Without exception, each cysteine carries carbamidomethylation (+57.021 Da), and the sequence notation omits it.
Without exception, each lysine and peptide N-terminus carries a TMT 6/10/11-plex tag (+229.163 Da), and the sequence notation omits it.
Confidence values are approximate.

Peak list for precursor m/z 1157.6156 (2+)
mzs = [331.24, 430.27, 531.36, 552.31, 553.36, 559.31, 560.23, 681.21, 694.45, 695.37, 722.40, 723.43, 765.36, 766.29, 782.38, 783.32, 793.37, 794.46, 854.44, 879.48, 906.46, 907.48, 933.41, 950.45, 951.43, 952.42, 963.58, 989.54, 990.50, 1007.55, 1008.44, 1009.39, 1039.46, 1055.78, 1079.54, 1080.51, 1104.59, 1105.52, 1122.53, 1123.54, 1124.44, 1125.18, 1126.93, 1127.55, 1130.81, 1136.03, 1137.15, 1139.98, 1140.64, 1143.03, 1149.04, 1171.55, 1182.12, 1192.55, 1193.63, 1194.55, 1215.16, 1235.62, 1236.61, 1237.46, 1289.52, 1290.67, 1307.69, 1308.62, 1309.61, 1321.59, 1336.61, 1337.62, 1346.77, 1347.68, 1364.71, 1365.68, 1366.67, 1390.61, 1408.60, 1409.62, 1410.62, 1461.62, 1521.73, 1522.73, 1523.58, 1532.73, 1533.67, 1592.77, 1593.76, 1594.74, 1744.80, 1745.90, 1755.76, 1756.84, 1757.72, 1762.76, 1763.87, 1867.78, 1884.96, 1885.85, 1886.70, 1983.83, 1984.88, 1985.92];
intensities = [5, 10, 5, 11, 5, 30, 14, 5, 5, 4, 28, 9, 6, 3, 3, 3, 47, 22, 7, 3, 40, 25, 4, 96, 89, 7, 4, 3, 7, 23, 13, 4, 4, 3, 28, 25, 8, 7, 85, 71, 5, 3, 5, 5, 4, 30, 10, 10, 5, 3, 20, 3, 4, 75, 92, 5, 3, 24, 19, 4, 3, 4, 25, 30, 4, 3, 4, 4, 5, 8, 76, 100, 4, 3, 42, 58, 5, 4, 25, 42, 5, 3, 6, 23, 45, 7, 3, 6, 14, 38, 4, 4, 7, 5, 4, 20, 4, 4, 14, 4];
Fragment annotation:
552.31  y4
681.21  y5
782.38  y6
950.45  y8
1079.54  y9
1192.55  y10
1307.69  y11
1408.60  y12
1521.73  y13
1592.77  y14
1755.76  y15
1884.96  y16
331.24  b1
430.27  b2
559.31  b3
722.40  b4
793.37  b5
906.46  b6
1007.55  b7
1122.53  b8
1235.62  b9
1364.71  b10
1461.62  b11
1532.73  b12
1762.76  b14
933.41  y8-NH3
1289.52  y11-H2O
1290.67  y11-NH3
1390.61  y12-H2O
1867.78  y16-NH3
989.54  b7-H2O
990.50  b7-NH3
1104.59  b8-H2O
1346.77  b10-H2O
1347.68  b10-NH3
1744.80  b14-H2O
694.45  a4
553.36  y4 13C
560.23  b3 13C
723.43  b4 13C
794.46  b5 13C
907.48  b6 13C
1008.44  b7 13C
1123.54  b8 13C
1236.61  b9 13C
Peptide: TVEYALTDLEPATEYTLR
Reliability: 99%
Explained intensity: 55%
Bonds covered: 14 of 17
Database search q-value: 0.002
Species: Homo sapiens
Neutral mass: 2313.217 Da
Residues whose order the peaks leave open: Y15-R18

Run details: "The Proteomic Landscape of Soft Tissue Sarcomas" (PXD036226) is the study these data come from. This sample is of Homo sapiens origin. Conditions of this sample: material: formalin-fixed paraffin-embedded tumour tissue; clinical group: soft tissue sarcoma; mixed: 10 sarcoma patient samples plus pooled reference; fraction: high-pH fraction 05. For digestion, trypsin was used. Fragmentation by CID; spectra measured on Orbitrap Fusion Lumos. Fragments were measured at unit resolution, so match them within 0.5 m/z.